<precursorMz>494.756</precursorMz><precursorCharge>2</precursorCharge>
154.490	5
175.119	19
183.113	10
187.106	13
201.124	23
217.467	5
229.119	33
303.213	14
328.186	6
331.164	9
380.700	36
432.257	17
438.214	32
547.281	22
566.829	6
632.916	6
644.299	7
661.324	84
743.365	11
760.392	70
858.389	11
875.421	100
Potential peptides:
#1 IDVNDEKR (0.99)
Modifications: none
Monoisotopic mass: 987.4985 Da
Backbone bonds with an ion: 7 of 7
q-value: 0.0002
Protein: Cysteine--tRNA ligase (cysS, A0A4P9C7G6)
Protein positions: 167-174
Protein's organism: Eubacterium maltosivorans
Residues whose order the peaks leave open: none
Assigned peaks: 175.12 is y(1)+, 201.12 is a(2)+, 229.12 is b(2)+, 303.21 is y(2)+, 328.19 is b(3)+, 331.16 is y(5)++, 380.70 is y(6)++, 432.26 is y(3)+, 438.21 is y(7)++, 547.28 is y(4)+, 644.30 is y(5)-NH3+, 661.32 is y(5)+, 743.37 is y(6)-NH3+, 760.39 is y(6)+, 858.39 is y(7)-NH3+, 875.42 is y(7)+

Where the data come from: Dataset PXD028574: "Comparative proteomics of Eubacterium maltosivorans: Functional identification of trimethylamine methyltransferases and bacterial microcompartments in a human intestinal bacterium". Taxon: Eubacterium maltosivorans. The digest was prepared with trypsin. MS/MS on Orbitrap Exploris 480, fragmentation by HCD.